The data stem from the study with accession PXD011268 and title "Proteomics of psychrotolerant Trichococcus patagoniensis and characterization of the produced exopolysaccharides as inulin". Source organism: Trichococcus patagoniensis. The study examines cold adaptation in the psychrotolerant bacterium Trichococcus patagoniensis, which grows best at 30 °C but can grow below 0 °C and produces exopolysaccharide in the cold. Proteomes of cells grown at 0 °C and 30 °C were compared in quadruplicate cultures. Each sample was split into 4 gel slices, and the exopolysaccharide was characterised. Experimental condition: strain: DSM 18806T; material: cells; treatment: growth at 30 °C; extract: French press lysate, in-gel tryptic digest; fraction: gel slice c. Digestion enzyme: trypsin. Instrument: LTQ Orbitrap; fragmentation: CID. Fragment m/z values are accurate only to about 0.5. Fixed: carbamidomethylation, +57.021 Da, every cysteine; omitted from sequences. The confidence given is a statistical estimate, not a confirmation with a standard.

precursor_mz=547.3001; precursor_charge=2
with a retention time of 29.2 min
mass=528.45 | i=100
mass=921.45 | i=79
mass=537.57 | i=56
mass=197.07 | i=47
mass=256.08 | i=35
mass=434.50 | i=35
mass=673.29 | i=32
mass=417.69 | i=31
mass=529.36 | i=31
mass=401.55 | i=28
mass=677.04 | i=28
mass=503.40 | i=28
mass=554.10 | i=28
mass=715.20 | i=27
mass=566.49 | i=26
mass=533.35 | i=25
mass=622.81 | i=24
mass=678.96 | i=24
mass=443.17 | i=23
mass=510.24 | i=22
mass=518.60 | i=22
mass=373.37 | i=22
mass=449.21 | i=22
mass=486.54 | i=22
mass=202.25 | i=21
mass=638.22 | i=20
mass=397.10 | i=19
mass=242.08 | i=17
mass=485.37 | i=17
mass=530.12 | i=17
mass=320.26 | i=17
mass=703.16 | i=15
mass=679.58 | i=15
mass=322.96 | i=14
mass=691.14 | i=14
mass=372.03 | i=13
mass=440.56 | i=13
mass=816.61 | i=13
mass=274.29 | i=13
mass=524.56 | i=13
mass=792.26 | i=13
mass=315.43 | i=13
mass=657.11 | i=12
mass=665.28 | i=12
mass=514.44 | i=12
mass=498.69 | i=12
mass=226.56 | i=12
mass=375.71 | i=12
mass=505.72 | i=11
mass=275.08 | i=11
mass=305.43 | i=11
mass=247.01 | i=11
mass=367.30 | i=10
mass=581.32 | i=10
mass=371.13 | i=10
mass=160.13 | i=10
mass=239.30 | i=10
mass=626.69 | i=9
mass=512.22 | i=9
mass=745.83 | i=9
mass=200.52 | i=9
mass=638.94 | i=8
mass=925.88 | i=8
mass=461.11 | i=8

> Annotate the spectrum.
y2 +VR	274.29
y4 +YE	566.49
y5 +I	679.58
y7 +EL	921.45
y7^2+	461.11
b5	528.45
y2-H2O	256.08
b5-H2O	510.24
b4-H2O or y6^2+	397.10
b5 isotope	529.36

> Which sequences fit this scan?
TAELIYEVR
Reliability: 99%

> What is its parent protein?
4-hydroxy-tetrahydrodipicolinate reductase (dapB, A0A2T5ILL8), residues 167 to 175.

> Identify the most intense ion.
mz=528.45; ion=b5; description=the first 5 residues (TAELI), charge 1+

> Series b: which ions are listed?
b5.

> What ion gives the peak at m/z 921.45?
Identity of m/z 921.45: y7 - the last 7 residues (ELIYEVR), charge 1+.